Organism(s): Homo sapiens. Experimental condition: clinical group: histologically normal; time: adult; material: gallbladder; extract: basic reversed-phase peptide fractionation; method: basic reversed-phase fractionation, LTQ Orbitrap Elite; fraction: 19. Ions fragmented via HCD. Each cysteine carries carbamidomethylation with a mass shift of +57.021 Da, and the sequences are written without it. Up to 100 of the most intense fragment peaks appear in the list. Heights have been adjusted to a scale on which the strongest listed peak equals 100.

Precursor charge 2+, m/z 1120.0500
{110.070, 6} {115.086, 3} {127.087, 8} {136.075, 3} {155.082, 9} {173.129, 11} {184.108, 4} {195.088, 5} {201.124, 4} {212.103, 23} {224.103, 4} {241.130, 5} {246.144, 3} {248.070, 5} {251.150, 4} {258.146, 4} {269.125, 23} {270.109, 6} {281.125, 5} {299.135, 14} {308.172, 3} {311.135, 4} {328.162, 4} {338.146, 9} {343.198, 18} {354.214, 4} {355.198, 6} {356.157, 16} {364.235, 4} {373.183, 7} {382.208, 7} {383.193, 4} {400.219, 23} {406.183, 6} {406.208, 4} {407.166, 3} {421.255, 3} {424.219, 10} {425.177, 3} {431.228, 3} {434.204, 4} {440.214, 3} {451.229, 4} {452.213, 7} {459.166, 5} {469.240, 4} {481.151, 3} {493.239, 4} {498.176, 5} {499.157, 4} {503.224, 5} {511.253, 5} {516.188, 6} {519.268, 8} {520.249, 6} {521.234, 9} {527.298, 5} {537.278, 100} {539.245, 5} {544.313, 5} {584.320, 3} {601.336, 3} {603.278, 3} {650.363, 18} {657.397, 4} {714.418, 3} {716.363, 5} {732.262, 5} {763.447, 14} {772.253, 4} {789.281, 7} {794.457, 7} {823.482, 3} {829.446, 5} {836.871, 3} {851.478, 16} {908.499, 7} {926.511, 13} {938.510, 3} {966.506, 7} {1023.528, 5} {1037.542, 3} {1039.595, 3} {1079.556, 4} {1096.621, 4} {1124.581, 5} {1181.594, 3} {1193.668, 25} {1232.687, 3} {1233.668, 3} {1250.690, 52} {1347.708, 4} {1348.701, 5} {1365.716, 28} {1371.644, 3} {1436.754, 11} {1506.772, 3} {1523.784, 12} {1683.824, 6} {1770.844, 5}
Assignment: SLGPNSCSAN[Deamidated]GPGLYLIHGPNL [99%]
Theoretical neutral mass: 2238.0739 Da
Precursor error: +5.1 ppm
Measured neutral mass: 2238.085 Da
Residues the ladder does not order: S1-L2, N21-L22
Marked peaks: H immonium 110.070 | int. GP-CO 127.087 | Y immonium 136.075 | int. GP 155.082 | a2 173.129 | int. PN-CO 184.108 | int. HG 195.088 | b2 201.124 | int. PN 212.103 | y2 246.144 | int. SC 248.070 | int. IH 251.150 | b3 258.146 | int. GPN 269.125 | int. N[Deamidated]GP 270.109 | int. PNS-H2O 281.125 | int. PNS 299.135 | int. IHG 308.172 | y3 343.198 | b4 355.198 | int. GPNS 356.157 | int. LIH 364.235 | y4-H2O 382.208 | y4-NH3 383.193 | y4 400.219 | int. HGPN 406.183 | int. LIHG 421.255 | int. PGLY 431.228 | b5-H2O 451.229 | b5-NH3 452.213 | int. PNSC 459.166 | b5 469.240 | y5-NH3 520.249 | int. YLIH 527.298 | y5 537.278 | b6-NH3 539.245 | int. PGLYL 544.313 | y6 650.363 | int. PGLYLI 657.397 | y7 763.447 | y8 926.511 | y9 1039.595 | y10 1096.621 | y11 1193.668 | y12-NH3 1233.668 | y12 1250.690 | y13-NH3 1348.701 | y13 1365.716 | y14 1436.754 | y15-NH3 1506.772 | y15 1523.784 | y16 1683.824 | y17 1770.844